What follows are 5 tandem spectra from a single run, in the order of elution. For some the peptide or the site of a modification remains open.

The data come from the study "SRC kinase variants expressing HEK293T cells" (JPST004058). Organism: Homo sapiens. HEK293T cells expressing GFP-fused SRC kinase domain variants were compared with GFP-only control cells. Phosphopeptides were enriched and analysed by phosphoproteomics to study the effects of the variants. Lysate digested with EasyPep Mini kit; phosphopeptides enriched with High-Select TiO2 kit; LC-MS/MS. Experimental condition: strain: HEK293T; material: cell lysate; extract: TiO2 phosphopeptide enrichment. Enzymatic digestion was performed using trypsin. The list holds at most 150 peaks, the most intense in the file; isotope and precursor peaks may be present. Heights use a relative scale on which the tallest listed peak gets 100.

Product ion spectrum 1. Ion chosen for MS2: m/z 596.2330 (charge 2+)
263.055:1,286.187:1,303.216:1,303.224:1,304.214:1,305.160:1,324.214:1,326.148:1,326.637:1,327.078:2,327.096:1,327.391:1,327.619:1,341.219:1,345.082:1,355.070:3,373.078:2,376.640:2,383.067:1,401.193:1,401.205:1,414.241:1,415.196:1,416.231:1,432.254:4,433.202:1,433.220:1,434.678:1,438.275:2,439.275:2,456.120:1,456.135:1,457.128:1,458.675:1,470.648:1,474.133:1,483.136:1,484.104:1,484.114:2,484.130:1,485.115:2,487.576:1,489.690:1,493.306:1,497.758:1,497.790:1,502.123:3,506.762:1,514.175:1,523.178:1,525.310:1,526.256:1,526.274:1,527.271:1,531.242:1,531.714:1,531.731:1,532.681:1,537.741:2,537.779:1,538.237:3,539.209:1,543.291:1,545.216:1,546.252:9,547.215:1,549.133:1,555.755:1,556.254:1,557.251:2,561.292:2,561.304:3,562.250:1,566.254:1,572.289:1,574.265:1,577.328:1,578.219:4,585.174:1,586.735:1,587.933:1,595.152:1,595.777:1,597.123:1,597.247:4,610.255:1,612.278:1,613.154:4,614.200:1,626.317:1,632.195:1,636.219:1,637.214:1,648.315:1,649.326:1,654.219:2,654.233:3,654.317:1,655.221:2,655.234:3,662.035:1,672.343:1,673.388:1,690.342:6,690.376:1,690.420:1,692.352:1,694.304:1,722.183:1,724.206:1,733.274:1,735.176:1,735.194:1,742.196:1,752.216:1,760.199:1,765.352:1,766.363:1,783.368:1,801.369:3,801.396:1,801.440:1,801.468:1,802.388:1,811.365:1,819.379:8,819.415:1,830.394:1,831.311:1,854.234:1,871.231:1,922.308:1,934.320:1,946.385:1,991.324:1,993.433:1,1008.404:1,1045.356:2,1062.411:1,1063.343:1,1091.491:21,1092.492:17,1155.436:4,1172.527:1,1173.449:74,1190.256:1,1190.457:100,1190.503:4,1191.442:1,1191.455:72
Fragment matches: 303.216: y2 +RK, 432.254: y3 +E, 561.304: y4 +E, 690.342: y5 +E, 819.379: y6 +E, 1062.411: y7 +Y[Phospho], 531.714: y7^2, 373.078: b2 +EY[Phospho], 502.123: b3 +E, 760.199: b5 +EE, 1045.356: b7 +ER, 523.178: b7^2, 286.187: y2-NH3, 414.241: y3-H2O, 543.291: y4-H2O, 672.343: y5-H2O, 801.369: y6-H2O, 401.193: y6-H2O^2, 355.070: b2-H2O, 484.114: b3-H2O, 613.154: b4-H2O, 742.196: b5-H2O, 871.231: b6-H2O, 514.175: b7-H2O^2, 345.082: a2, 474.133: a3, 1191.455: p
ID: EY[Phospho]EEEERK
Est. probability: 90%

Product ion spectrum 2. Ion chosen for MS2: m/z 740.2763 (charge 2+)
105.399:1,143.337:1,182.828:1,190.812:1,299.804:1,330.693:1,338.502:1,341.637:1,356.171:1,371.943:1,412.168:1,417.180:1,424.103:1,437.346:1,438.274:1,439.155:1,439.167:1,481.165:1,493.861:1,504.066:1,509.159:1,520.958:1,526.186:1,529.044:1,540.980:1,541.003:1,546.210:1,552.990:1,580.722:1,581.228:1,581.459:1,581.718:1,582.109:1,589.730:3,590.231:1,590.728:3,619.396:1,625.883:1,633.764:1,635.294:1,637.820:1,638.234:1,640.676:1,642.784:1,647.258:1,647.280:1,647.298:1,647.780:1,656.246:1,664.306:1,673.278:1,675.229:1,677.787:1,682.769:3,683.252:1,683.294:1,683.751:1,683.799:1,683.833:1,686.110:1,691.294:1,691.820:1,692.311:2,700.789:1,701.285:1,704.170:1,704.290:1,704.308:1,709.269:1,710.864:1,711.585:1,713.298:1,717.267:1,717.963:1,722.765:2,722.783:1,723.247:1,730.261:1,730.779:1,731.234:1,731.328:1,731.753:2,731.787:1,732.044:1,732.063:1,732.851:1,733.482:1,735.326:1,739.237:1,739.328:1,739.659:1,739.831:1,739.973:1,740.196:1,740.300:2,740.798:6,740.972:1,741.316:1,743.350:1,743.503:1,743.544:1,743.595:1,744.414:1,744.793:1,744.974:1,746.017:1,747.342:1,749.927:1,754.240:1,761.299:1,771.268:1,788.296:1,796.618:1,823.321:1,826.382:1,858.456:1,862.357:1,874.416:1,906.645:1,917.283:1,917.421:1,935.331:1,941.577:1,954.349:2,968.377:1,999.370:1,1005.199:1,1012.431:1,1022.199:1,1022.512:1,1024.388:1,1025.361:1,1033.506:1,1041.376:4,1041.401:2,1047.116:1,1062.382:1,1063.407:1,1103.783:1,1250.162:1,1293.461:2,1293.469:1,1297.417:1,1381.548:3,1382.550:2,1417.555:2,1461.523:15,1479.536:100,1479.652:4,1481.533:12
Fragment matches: 664.306: y6-NH3, 675.229: y10-NH3^2, 691.294: p-H3PO4^2, 731.753: p-NH3^2, 1479.536: p
ID: LQM[Oxidation]Y[Phospho]S[Phospho]GGTQYR
Est. probability: 15%
Other possibilities: LQM[Oxidation]Y[Phospho]SGGTQY[Phospho]R, probability 15%; LQM[Oxidation]Y[Phospho]SGGT[Phospho]QYR, probability 10%; LQM[Oxidation]YS[Phospho]GGTQY[Phospho]R, probability 5%

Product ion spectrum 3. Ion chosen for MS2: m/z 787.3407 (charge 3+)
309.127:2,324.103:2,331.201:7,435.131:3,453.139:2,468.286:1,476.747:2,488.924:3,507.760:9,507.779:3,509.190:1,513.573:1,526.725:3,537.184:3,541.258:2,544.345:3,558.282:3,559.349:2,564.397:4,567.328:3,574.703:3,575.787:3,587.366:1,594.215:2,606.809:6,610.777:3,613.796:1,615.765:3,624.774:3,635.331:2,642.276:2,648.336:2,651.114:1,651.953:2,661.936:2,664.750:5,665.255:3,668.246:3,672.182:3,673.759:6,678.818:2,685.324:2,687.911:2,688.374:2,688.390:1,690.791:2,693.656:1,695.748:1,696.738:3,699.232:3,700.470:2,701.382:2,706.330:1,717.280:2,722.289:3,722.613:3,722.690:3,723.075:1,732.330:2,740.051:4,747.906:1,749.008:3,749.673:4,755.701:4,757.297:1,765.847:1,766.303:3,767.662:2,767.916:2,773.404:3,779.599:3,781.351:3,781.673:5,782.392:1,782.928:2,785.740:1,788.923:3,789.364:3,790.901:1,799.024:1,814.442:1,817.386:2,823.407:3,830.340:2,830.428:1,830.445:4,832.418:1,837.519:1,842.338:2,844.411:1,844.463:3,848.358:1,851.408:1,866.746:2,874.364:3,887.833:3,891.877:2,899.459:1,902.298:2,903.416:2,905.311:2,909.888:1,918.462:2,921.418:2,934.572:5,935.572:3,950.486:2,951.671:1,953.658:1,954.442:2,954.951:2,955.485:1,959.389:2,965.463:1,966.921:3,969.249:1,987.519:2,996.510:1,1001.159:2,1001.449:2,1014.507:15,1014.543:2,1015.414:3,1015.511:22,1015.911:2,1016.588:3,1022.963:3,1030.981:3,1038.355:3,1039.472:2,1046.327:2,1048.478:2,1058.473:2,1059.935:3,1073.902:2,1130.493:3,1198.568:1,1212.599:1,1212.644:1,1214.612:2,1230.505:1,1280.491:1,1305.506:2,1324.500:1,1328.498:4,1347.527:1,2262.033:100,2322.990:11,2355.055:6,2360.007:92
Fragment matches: 331.201: y3 +PSK, 701.382: y7, 830.428: y8 +E, 1014.507: y10 +PS, 507.760: y10^2, 558.282: y11^2 +T, 1212.599: y12 +P, 606.809: y12^2, 765.847: y14^2 +HT[Phospho], 954.442: y17^2 +TYL, 1048.478: y19^2 +ST, 453.139: b4, 830.340: b7 +TYL, 574.703: b9^2 +HT[Phospho], 673.759: b11^2 +PT, 722.289: b12^2 +P, 887.833: b15^2 +SED, 1015.414: b18^2 +AAI, 996.510: y10-H2O, 648.336: y13-H3PO4^2, 773.404: y15-H3PO4^2, 1039.472: y19-H2O^2, 435.131: b4-H2O, 699.232: b6-H2O, 1328.498: b11-H2O, 624.774: b11-H3PO4^2, 664.750: b11-H2O^2, 874.364: b16-H3PO4^2, 909.888: b17-H3PO4^2, 1058.473: b20-H3PO4^2, 781.673: p-NH3^3, 2360.007: p, 665.255: b11-H2O^2 iso1, 954.951: y17^2 iso1, 1015.911: b18^2 iso1
ID: S[Phospho]PSTTYLHT[Phospho]PTPSEDAAIPSK
Est. probability: 70%
Other possibilities: S[Phospho]PSTTY[Phospho]LHTPTPSEDAAIPSK, probability 15%; SPS[Phospho]TTYLHT[Phospho]PTPSEDAAIPSK, probability 5%

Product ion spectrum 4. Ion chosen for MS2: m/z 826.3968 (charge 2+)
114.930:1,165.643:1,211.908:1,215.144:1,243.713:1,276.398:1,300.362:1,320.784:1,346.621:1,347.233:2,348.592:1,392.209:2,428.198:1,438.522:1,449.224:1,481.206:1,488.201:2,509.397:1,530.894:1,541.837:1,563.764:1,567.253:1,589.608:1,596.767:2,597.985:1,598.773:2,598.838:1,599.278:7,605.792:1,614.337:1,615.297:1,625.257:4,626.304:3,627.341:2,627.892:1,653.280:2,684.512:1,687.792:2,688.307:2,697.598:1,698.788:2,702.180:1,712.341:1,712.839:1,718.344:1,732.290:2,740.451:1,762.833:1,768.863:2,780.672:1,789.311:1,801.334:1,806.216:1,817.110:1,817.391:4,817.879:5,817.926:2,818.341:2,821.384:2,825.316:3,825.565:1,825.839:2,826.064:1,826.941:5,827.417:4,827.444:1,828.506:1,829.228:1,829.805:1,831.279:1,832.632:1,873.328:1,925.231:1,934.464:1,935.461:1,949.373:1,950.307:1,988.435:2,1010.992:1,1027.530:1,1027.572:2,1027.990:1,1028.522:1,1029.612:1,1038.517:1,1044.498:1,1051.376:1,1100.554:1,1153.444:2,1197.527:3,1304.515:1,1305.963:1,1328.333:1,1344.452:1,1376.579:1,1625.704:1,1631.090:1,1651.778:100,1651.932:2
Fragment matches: 347.233: y3 +SLK, 1027.530: y8, 626.304: y10^2 +SH, 712.341: y12^2 +GD, 768.863: y13^2 +L, 488.201: b5, 625.257: b6 +H, 821.384: b8 +PV, 934.464: b9 +L, 653.280: b11^2 +Y[Phospho]Q, 687.792: b12-H2O^2, 817.391: p-H2O^2, 817.879: p-NH3^2, 1651.778: p, 712.839: y12^2 iso1, 935.461: b9 iso1
ID: DLGDSHPVLY[Phospho]QSLK
Est. probability: 95%

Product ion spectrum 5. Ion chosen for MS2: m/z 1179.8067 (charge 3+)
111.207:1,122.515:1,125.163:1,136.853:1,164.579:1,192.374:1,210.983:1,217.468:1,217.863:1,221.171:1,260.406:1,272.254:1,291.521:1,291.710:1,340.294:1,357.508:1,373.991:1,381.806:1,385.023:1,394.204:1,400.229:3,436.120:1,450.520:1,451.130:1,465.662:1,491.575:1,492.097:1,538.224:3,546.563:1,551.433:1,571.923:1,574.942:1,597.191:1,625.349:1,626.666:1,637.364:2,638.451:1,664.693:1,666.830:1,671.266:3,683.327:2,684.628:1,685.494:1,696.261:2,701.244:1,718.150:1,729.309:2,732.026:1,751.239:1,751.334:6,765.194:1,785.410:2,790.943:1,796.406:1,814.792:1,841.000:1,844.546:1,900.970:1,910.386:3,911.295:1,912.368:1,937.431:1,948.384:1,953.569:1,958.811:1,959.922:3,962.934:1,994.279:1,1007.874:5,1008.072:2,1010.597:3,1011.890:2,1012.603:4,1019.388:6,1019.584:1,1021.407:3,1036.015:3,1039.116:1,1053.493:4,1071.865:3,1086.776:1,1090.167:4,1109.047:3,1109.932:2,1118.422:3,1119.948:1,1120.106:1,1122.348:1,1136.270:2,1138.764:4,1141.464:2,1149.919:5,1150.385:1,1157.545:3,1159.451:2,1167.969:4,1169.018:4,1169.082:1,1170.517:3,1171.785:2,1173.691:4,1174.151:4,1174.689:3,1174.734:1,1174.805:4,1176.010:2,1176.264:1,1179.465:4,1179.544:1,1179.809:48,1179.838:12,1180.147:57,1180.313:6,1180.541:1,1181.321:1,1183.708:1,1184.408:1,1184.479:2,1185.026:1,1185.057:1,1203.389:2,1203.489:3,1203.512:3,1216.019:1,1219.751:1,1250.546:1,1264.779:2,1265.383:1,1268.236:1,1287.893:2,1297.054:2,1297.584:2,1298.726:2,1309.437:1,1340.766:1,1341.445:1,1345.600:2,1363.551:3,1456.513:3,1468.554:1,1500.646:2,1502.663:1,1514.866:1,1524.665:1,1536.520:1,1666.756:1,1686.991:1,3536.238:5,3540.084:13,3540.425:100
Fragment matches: 671.266: y6, 538.224: y9^2 +QFE, 1203.489: y11 +AG, 1500.646: y14 +PTV, 1019.388: b17^2, 1118.422: b19^2 +PT, 1167.969: b20^2 +V, 1109.932: b19-NH3^2, 1159.451: b20-NH3^2, 1174.151: p-NH3^3, 1179.809: p^3, 1180.147: p^3 iso1
ID: TEDSIRDY[Phospho]EDGMEVDTTPTVAGQFEDADVDH
Est. probability: 40%
Other possibilities: TEDSIRDYEDGMEVDTT[Phospho]PTVAGQFEDADVDH, probability 10%